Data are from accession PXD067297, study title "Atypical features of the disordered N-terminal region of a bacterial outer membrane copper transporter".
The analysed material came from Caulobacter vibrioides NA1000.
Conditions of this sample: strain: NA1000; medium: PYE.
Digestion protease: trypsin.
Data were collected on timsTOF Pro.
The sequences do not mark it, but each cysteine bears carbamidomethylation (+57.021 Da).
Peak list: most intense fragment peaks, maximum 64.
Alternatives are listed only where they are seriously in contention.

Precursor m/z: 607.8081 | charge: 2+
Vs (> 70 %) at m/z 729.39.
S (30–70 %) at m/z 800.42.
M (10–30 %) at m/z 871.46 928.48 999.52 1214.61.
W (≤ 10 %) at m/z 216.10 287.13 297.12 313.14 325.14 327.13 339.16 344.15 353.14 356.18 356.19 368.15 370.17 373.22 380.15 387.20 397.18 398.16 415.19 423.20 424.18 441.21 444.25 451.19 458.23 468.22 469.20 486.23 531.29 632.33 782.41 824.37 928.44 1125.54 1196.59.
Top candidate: TNAGAAPTSAPTR (99%)
Bond coverage: 9 of 12; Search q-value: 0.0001; Precursor neutral mass: 1213.602 Da; Residues whose order the peaks leave open: T1-N2, P11-R13
Peak identities: 216.10 b2+; 287.13 b3+; 327.13 b4-NH3+; 344.15 b4+; 356.19 y3-NH3+; 373.22 y3+; 387.20 a5+; 397.18 b5-H2O+; 398.16 b5-NH3+; 415.19 b5+; 444.25 y4+; 458.23 a6+; 468.22 b6-H2O+; 469.20 b6-NH3+; 486.23 b6+; 531.29 y5+; 632.33 y6+; 729.39 y7+; 782.41 y8-H2O+; 800.42 y8+; 871.46 y9+; 928.48 y10+; 999.52 y11+; 1214.61 parent+